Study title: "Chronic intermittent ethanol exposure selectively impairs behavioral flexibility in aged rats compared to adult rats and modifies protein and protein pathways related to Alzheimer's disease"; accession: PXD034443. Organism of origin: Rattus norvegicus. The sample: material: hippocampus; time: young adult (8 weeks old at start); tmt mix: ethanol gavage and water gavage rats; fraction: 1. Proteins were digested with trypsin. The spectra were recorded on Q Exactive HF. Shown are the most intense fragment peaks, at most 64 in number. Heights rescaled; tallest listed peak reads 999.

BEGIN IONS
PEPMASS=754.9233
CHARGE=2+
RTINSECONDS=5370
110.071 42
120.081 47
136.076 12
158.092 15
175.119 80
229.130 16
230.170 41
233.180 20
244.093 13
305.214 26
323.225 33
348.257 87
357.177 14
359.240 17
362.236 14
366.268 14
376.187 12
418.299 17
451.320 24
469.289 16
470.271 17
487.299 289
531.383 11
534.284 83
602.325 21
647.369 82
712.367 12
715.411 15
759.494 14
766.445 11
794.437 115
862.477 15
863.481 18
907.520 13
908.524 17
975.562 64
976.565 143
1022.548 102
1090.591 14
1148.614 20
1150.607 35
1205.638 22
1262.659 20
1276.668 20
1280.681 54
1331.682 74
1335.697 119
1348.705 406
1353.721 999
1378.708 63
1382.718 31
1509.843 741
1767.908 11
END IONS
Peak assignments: y1 at 175.119, y3 at 359.240, y4 at 487.299, y5 at 602.325, y6 at 715.411, y7 at 862.477, y8 at 975.562, y9 at 1090.591, b1 at 362.236, b3 at 534.284, b4 at 647.369, b5 at 794.437, b6 at 907.520, b7 at 1022.548, b8 at 1150.607, y1-NH3 at 158.092, y2-NH3 at 229.130, y4-H2O at 469.289, y4-NH3 at 470.271, a5 at 766.445, internal LDQ at 357.177, internal DIF at 376.187, immonium F at 120.081, tag ion at 305.214
Proposed peptides:
1) [TMTpro]-GGDIFLDQLAR (prob. 99%)
Error: +0.1 ppm | Share of listed intensity explained: 27% | Bonds covered: 9 of 10 | Organism: Rattus norvegicus | Neutral mass: 1507.832 Da